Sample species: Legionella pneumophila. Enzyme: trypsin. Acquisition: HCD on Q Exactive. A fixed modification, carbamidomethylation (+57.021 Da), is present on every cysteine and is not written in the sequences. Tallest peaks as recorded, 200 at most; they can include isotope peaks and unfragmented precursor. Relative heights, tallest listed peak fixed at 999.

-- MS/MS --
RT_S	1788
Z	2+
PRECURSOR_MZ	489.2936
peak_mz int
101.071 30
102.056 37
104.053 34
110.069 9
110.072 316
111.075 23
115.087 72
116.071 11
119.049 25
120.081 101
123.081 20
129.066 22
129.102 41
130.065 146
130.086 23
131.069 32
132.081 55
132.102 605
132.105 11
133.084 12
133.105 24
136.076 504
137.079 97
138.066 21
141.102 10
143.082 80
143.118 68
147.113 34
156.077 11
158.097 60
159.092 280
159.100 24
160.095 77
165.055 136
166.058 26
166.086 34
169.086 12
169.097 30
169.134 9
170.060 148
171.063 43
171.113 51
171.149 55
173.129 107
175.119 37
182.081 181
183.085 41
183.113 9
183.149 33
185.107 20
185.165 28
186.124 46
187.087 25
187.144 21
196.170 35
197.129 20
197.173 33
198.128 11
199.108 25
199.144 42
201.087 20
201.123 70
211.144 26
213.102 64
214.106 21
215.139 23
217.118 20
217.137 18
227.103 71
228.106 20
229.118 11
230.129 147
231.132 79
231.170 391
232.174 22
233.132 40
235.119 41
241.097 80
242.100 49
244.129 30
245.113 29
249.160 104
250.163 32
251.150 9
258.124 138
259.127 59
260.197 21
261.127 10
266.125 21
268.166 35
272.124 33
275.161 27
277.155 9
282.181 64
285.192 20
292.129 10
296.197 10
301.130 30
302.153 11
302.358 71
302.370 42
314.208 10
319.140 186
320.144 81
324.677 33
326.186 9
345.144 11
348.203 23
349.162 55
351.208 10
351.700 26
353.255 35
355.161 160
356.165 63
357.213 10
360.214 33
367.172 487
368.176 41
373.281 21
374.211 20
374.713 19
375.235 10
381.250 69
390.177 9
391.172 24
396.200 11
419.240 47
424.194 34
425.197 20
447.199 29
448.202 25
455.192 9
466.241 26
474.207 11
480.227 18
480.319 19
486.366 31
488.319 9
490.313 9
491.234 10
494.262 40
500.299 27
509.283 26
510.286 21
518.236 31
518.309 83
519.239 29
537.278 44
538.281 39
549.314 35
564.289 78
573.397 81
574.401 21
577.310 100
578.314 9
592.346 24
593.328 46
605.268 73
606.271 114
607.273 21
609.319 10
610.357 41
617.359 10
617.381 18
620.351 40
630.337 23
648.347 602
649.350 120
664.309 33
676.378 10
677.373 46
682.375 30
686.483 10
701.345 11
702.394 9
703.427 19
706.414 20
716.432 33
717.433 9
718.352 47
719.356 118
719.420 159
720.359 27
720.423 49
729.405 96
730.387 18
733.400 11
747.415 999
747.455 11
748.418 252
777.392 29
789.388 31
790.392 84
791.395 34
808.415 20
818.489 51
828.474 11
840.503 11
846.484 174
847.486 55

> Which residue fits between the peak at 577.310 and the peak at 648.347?
Spacing 71.037 -> alanine (A), residue mass 71.037.

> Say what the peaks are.
132.102 y1
231.170 y2
367.172 b3
577.310 b5
648.347 b6
324.677 b6²⁺
747.415 b7
374.211 b7²⁺
846.484 b8
349.162 b3-H2O
447.199 b4-NH3
630.337 b6-H2O
729.405 b7-H2O
730.387 b7-NH3
828.474 b8-H2O
549.314 a5
620.351 a6
719.420 a7
818.489 a8
143.118 int(AV-CO)
171.113 int(AV)
171.149 int(VV-CO)
183.149 int(PI-CO)
199.144 int(VV)
211.144 int(PI)
235.119 int(HP)
266.125 int(QH)
282.181 int(PIA)
348.203 int(HPI)
381.250 int(PIAV)
419.240 int(HPIA)
480.319 int(PIAVV)
101.071 immonium Q
110.072 immonium H
111.075 immonium H M+1
133.105 y1 M+1
232.174 y2 M+1
368.176 b3 M+1
374.713 b7²⁺ M+1
578.314 b5 M+1
649.350 b6 M+1
720.423 a7 M+1
748.418 b7 M+1
847.486 b8 M+1

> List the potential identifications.
TQHPIAVVL
Confidence in the match: 0.95
Competing matches: none found